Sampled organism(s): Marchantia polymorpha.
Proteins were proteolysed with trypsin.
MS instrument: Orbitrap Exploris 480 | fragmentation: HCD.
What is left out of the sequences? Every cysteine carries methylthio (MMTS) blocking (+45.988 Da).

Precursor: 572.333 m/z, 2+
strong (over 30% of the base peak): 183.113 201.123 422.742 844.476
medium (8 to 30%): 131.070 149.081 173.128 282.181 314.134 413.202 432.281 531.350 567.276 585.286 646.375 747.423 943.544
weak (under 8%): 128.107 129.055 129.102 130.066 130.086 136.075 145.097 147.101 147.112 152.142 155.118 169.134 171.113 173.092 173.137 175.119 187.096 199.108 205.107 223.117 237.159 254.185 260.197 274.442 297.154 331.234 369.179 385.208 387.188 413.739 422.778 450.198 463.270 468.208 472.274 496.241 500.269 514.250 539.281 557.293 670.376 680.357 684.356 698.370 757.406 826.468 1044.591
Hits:
1) VTVPTDVTALK 99%
PTMs: none; Calculated monoisotopic mass: 1142.6547 Da; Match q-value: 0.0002; Measured neutral mass: 1142.651 Da; Specificity: one end was not made by the enzyme; Order not fixed by the main ion series: none
Peak labels: {"y1-H2O": 129.102, "y1-NH3": 130.086, "int(TA-CO)": 145.097, "y1": 147.112, "int(PT-CO)": 171.113, "int(TA)": 173.092, "a2": 173.128, "b2-H2O": 183.113, "int(PT)": 199.108, "b2": 201.123, "y2": 260.197, "b3-H2O": 282.181, "int(PTD)": 314.134, "y3": 331.234, "int(DVTA)": 387.188, "int(VPTD)": 413.202, "y8-H2O++": 413.739, "y8++": 422.742, "y4": 432.281, "y9-H2O++": 463.270, "y9++": 472.274, "int(PTDVT)": 514.250, "y5": 531.350, "int(PTDVTA)": 585.286, "y6": 646.375, "y7": 747.423, "y8-H2O": 826.468, "y8": 844.476, "y9": 943.544, "y10": 1044.591}